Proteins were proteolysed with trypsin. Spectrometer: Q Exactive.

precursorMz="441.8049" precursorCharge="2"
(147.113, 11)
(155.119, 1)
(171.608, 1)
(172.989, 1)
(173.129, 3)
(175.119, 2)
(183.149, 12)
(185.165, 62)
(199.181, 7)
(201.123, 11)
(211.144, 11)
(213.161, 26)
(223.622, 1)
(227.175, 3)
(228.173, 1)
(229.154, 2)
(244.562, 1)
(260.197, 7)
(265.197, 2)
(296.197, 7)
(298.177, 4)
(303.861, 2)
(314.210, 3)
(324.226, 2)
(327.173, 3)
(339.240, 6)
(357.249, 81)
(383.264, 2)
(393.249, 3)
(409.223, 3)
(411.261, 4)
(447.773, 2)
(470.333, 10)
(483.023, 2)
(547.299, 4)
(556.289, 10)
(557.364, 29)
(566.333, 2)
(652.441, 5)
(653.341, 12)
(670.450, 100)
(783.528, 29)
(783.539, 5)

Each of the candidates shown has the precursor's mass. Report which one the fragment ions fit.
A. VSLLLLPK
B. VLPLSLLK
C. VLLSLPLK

C, peptide VLLSLPLK.

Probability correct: 0.99
Marked peaks:
y1 147.113
y2 260.197
y3 357.249
y4 470.333
y5 557.364
y6 670.450
y7 783.539
b2 213.161
y3-H2O 339.240
y6-H2O 652.441
y7-H2O 2+ 383.264
a2 185.165
LS-CO internal 173.129
LP-CO internal 183.149
LL-CO internal 199.181
LS internal 201.123
LP internal 211.144
LL internal 227.175
LLS-H2O internal 296.197
SLP internal 298.177
LLS internal 314.210
LPL internal 324.226
LSLP internal 411.261